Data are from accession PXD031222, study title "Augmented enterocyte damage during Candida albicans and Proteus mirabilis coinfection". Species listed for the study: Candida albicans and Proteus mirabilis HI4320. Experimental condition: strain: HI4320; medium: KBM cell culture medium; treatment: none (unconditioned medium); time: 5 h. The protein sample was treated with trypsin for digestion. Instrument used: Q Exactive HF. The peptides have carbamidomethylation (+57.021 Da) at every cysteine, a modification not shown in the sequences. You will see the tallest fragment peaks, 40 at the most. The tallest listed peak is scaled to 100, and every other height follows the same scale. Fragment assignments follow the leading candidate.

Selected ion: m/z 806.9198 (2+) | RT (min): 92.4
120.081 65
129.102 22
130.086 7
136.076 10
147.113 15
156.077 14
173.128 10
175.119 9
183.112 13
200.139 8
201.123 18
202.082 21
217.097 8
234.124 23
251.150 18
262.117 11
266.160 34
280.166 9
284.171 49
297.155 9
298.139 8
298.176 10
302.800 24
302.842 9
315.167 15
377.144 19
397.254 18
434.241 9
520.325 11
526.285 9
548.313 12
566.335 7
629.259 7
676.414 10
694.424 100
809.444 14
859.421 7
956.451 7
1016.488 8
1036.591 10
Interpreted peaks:
mz,ion
147.113,y1 +K
284.171,y2 +H
397.254,y3 +L
694.424,y6 +PSL
809.444,y7 +D
1036.591,y9 +NL
201.123,b2 +LS
315.167,b3 +N
129.102,y1-18
130.086,y1-17
266.160,y2-18
676.414,y6-18
183.112,b2-18
297.155,b3-18
298.139,b3-17
173.128,a2
202.082,int. SN
234.124,int. NF-28
251.150,int. LH
262.117,int. NF
280.166,int. PSL-18
298.176,int. PSL
377.144,int. NFD
120.081,F immonium
Rank 1: LSNFDNLDPSLLHK (confidence 0.99)
Modified residues: none; Molecular formula: C72H113N19O23; Calculated mass: 1611.8257 Da; Mass error: -0.4 ppm; Matched intensity: 77%; Bonds covered: 8 of 13; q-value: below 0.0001; From protein: Putrescine-binding periplasmic protein (potD, B4EYH9); Position in protein: 103-116; Taxon: Proteus mirabilis; Neutral mass: 1611.825 Da; Residues the ladder does not order: L1-S2, F4-D5, N6-L7, P9-L11